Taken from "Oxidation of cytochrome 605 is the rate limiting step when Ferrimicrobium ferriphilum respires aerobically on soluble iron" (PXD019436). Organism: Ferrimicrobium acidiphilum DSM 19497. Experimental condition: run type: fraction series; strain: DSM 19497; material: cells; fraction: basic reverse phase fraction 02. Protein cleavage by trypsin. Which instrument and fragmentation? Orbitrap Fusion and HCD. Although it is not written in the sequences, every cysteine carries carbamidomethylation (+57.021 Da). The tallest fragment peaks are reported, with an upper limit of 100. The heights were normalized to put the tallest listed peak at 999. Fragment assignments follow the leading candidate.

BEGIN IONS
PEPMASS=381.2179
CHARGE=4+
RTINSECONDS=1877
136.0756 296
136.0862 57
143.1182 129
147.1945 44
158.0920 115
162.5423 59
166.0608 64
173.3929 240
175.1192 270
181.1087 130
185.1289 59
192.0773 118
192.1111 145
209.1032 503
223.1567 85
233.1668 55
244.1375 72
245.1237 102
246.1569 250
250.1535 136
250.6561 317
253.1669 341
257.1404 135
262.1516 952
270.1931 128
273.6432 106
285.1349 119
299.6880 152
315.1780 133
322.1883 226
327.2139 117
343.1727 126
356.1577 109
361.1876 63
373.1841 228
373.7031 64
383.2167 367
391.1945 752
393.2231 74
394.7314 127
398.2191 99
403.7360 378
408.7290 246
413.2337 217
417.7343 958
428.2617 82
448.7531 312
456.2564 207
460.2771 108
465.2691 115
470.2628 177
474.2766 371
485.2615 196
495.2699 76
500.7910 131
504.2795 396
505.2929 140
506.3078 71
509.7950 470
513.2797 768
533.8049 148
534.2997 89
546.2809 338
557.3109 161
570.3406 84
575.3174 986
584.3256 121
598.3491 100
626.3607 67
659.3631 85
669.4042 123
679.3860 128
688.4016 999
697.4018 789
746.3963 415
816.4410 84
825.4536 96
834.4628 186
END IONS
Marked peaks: 158.0920: y1-NH3 | 175.1192: y1 | 181.1087: int. AH-CO | 185.1289: int. IA | 209.1032: int. AH | 245.1237: y2-NH3 | 253.1669: b2-NH3 | 257.1404: b5 2+ | 262.1516: y2 | 270.1931: b2 | 322.1883: int. IAH | 327.2139: b3 | 343.1727: int. RGE | 373.1841: y3-H2O | 391.1945: y3 | 393.2231: int. AHIA | 408.7290: b8-H2O 2+ | 413.2337: y7 2+ | 417.7343: b8 2+ | 428.2617: a4 | 448.7531: y8 2+ | 456.2564: b4 | 465.2691: b9-H2O 2+ | 470.2628: y13 3+ | 474.2766: b9 2+ | 495.2699: b5-H2O | 500.7910: b10-H2O 2+ | 504.2795: y4 | 505.2929: y9 2+ | 509.7950: b10 2+ | 513.2797: b5 | 533.8049: y10 2+ | 557.3109: y5-H2O | 575.3174: y5 | 626.3607: b6 | 669.4042: a7 | 679.3860: b7-H2O | 688.4016: y6 | 697.4018: b7 | 825.4536: y7 | 834.4628: b8
Likeliest peptide: LRGEGIAHIALESR
Confidence: near certain
Mods: none | Error: +0.1 ppm | Cleavages seen: 13 of 13 | From protein: non-specific serine/threonine protein kinase (spk1, A0A0D8FWM5) | Position in protein: 394-407 | Stretches of unproven order: none
Probably co-isolated: HFLSLYHAR, charge 3, m/z 381.87; its peaks: 246.1569: y2 | 285.1349: b2 | 383.2167: y3 | 398.2191: b3 | 546.2809: y4 | 659.3631: y5 | 746.3963: y6